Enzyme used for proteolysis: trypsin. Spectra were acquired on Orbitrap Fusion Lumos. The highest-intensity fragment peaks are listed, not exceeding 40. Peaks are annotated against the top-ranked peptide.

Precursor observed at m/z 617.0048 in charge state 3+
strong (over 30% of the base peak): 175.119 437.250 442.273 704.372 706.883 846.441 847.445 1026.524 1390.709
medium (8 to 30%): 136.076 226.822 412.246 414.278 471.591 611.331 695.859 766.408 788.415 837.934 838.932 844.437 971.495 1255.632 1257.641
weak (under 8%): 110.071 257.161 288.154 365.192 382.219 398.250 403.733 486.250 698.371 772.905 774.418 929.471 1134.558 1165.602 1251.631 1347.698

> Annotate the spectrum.
175.119 is y1 +R, 437.250 is y3 +YV, 766.408 is y6 +TLD, 929.471 is y7 +Y, 1026.524 is y8 +P, 704.372 is y11(2+) +PQR, 442.273 is b1 +(tmtpro)-H, 412.246 is b4(2+) +PQR, 706.883 is b9(2+), 788.415 is b10(2+) +Y, 257.161 is y2-NH3, 1165.602 is y9-NH3, 1390.709 is y11-NH3, 695.859 is y11-NH3(2+), 403.733 is b4-NH3(2+), 698.371 is b9-NH3(2+), 414.278 is a1, 611.331 is precursor-NH3(3+), 382.219 is internal-PQR, 110.071 is immonium H, 136.076 is immonium Y

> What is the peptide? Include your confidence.
(tmtpro)-HPQRPYTLDYVR
Assignment confidence: very high, 99%
Other possibilities: none close

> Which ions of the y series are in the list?
y1, y3, y6, y7, y8 and y11.

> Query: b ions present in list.
b1, b4, b9 and b10.